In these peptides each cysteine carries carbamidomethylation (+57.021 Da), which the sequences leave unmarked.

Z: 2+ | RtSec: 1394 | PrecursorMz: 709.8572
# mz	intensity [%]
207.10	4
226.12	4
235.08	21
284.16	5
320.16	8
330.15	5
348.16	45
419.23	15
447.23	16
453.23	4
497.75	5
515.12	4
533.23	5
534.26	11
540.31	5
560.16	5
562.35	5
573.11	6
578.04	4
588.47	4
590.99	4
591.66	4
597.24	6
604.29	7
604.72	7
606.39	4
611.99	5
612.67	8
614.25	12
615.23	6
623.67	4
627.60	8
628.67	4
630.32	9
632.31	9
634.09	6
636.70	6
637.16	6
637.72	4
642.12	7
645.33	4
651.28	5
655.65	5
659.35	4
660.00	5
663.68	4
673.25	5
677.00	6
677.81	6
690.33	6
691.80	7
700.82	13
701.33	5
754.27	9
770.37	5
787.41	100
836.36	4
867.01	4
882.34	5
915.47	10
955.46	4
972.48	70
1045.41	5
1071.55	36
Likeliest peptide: M[+15.9949]SLVGQPGVSQSGR
Confidence: 0.99
Runners-up: none close
Modified residues: oxidation on M1
Formula: C57H99N19O21S
Calculated monoisotopic mass: 1417.6984 Da
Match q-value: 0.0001
Source protein: AP2 domain transcription factor AP2XII-1 (AP2XII1, S8EQW3)
Position in protein: 720-733
Species: Toxoplasma gondii
Measured neutral mass: 1417.700 Da
Peak annotations: 235.08 b2, 284.16 b3-CH4SO, 320.16 a3, 330.15 b3-H2O, 348.16 b3, 419.23 a4, 447.23 b4, 534.26 y5, 632.31 b6, 701.33 prec-NH3^2, 770.37 y8-NH3, 787.41 y8, 915.47 y9, 955.46 b10-NH3, 972.48 b10, 1071.55 y11

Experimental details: Source organism: Toxoplasma gondii ME49. Recorded for this sample: extract: streptavidin enrichment of biotinylated proteins, in-gel tryptic digest. Enzyme: trypsin.